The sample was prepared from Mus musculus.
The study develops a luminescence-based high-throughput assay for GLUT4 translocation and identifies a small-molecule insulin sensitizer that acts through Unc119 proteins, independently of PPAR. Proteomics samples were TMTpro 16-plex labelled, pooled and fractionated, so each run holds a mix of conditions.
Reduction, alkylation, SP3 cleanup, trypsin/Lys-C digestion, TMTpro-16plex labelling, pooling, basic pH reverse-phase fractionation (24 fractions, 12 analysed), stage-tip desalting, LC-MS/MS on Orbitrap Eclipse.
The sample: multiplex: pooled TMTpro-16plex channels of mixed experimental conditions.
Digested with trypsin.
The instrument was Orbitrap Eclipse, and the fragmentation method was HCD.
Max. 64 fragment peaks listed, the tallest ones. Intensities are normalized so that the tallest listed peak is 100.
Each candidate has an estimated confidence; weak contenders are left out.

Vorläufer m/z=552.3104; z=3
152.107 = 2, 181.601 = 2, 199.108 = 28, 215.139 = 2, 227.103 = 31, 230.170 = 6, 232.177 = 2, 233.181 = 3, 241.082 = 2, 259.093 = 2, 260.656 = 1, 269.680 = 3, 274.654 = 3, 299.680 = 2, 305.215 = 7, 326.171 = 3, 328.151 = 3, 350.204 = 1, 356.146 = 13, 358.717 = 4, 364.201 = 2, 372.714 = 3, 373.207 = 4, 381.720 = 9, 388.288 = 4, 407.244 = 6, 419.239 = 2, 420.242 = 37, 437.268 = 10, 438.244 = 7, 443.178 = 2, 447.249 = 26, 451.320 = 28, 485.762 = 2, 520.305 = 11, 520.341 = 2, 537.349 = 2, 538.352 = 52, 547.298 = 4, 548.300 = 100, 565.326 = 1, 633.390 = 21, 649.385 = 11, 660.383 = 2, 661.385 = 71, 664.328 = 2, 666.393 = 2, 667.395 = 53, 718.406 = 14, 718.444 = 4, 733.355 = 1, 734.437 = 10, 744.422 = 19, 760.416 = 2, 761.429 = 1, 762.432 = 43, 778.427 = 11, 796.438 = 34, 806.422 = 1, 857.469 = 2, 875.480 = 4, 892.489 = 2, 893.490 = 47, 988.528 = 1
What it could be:
#1 (tmtpro)-DQLTPEESK(tmtpro): firm, 99%
Modified residues: a TMTpro tag on the N-terminus and a TMTpro tag on K9
Precursor mass error: +1.4 ppm
Share of listed intensity explained: 86%
Cleavages seen: 8 of 8
Protein: Calumenin (Calu, O35887)
Location: 62-70
Species: Mus musculus
Termini: one end was not made by the enzyme
Fragment matches:
m/z 548.300: b2
m/z 661.385: b3
m/z 667.395: y3
m/z 538.352: y2
m/z 893.490: y5
m/z 762.432: b4
m/z 420.242: b1
m/z 796.438: y4
m/z 227.103: int. PE
m/z 199.108: int. TP
m/z 451.320: y1
m/z 447.249: y5^2
m/z 633.390: a3
m/z 744.422: b4-H2O
m/z 356.146: int. PEE
m/z 520.305: a2
m/z 778.427: y4-H2O
m/z 649.385: y3-H2O
m/z 734.437: a4
m/z 305.215: cleaved tag
m/z 438.244: y5-H2O^2
m/z 875.480: y5-H2O
m/z 328.151: int. TPE
m/z 269.680: y2^2
m/z 520.341: y2-H2O
m/z 259.093: int. EE
m/z 443.178: int. PEES
m/z 241.082: int. EE-H2O
m/z 215.139: int. LT
m/z 988.528: b6